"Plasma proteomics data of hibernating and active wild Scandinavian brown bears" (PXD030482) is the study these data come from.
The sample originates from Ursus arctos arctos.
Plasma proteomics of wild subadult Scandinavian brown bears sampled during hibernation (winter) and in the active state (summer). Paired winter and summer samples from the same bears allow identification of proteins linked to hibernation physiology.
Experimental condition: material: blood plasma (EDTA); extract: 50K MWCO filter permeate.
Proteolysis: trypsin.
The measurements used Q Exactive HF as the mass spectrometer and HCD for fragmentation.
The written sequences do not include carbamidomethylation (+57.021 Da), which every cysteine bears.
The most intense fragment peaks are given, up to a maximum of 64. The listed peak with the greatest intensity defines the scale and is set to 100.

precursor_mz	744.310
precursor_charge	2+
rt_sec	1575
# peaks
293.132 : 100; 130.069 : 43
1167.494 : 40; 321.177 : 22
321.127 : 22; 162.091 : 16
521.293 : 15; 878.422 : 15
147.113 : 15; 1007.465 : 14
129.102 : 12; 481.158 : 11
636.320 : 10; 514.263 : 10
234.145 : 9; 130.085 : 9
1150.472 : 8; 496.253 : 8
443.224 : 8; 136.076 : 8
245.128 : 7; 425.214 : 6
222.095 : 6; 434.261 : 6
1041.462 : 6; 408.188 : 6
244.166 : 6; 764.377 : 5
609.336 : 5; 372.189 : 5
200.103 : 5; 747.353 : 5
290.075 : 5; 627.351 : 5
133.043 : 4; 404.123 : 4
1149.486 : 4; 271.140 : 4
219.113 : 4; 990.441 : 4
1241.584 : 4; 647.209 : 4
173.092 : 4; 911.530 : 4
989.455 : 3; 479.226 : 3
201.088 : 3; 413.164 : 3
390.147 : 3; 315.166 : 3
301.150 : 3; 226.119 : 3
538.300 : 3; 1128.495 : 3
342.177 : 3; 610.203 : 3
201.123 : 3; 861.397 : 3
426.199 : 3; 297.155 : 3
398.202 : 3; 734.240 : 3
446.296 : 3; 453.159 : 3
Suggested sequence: [Delta:H(2)C(2)]-YMCENQDSISSK, probability 70%
Precursor neutral mass: 1486.605 Da
Fragment ions:
129.102 y1-H2O
130.085 y1-NH3
133.043 imm. C(cam)
136.076 imm. Y
147.113 y1
162.091 a1
201.123 internal SI
234.145 y2
293.132 a2
321.127 b2
321.177 y3
404.123 internal CEN
434.261 y4
453.159 a3
481.158 b3
521.293 y5
610.203 b4
636.320 y6
747.353 y7-NH3
764.377 y7
861.397 y8-NH3
878.422 y8
989.455 y9-H2O
990.441 y9-NH3
1007.465 y9
1149.486 y10-H2O
1150.472 y10-NH3
1167.494 y10